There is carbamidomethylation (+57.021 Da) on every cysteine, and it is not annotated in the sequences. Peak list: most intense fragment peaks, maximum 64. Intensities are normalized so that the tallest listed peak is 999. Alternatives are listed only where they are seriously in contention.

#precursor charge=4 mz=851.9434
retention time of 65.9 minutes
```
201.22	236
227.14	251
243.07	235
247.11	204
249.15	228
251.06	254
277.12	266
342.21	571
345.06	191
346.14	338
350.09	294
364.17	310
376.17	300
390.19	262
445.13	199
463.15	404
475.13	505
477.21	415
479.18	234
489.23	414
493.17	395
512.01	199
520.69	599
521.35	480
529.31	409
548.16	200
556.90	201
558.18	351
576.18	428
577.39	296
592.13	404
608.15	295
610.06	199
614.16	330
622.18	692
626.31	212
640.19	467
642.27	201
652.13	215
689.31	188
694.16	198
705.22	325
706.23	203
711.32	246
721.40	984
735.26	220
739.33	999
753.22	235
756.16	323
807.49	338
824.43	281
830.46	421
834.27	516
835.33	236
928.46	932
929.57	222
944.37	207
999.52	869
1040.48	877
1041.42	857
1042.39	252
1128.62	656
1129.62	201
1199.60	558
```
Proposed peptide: VTGSFTIQPGEEHQFPFTFTLPLDTPITVGK
How sure: 0.90
Modified residues: none
Molecular formula: C159H238N36O47
Precursor mass error: +3.1 ppm
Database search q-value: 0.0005
Protein: Sporulation-control protein spo0M (spo0M, P71088)
Taxon: Bacillus subtilis
Measured neutral mass: 3403.744 Da
Fragment annotation:
  201.22 b(2)
  345.06 b(4)
  614.16 y(6)
  830.46 y(8)
  834.27 b(8)
  835.33 b(8) iso1
  1040.48 y(10)

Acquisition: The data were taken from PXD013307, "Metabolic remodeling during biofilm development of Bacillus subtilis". The sample comes from Bacillus subtilis subsp. subtilis NCIB 3610 = ATCC 6051 = DSM 10. Time-resolved study of metabolic remodeling during pellicle biofilm development in Bacillus subtilis, combining metabolomics, transcriptomics and proteomics. Biofilm cells were sampled at time points from 8 to 32 hours of growth; these runs are proteomic analyses of late biofilm time points. Sample conditions: strain: NCIB 3610; material: pellicle biofilm cells; time: 28 h. Proteins were cut into peptides with trypsin. Fragmented by HCD. Fragment m/z values are accurate only to about 0.5.